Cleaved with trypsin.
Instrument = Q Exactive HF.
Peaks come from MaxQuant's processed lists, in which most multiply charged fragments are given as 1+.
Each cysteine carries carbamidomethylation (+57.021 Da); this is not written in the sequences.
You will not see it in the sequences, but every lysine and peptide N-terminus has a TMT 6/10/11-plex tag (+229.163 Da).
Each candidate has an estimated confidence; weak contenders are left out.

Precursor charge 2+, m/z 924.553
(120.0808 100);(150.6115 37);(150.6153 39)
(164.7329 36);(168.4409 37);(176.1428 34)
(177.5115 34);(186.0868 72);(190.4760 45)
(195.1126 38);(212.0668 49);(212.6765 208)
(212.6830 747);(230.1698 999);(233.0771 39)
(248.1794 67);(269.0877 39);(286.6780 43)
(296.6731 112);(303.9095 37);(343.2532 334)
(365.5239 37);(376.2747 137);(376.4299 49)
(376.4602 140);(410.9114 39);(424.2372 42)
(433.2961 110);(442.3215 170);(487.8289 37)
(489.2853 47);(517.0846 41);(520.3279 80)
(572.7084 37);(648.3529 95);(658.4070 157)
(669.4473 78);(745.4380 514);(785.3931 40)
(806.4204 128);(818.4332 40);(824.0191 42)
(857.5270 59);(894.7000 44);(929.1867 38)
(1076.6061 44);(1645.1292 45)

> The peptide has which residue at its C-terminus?
Lysine, written K.

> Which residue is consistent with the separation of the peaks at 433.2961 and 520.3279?
The spacing of 87.0318 matches serine (S), whose residue mass is 87.0320.

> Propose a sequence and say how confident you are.
#1 LVLNSTFVPQSGK (high)

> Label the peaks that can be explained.
230.1698 → cleaved tag
745.4380 → y5
343.2532 → b1
442.3215 → b2
376.2747 → y1
433.2961 → y2
120.0808 → F immonium
520.3279 → y3
669.4473 → b4
857.5270 → b6

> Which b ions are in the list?
b1, b2, b4 and b6.

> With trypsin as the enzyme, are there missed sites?
Missed cleavages: none.

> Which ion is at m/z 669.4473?
The ion observed at m/z 669.4473 is b4. It represents the first 4 residues (LVLN), charge 1+.